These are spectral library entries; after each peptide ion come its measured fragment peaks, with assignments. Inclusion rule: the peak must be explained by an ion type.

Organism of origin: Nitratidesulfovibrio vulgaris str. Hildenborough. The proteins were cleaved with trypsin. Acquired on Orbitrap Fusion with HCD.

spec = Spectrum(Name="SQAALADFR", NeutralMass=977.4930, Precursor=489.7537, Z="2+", peakList=[(120.081, 157, "F immonium"), (175.119, 195, "y1"), (216.099, 470, "b2"), (287.136, 134, "b3"), (322.188, 957, "y2"), (508.253, 162, "y4"), (621.339, 164, "y5"), (692.375, 401, "y6"), (763.415, 999, "y7"), (874.447, 135, "y8-NH3")])
Assignment confidence: high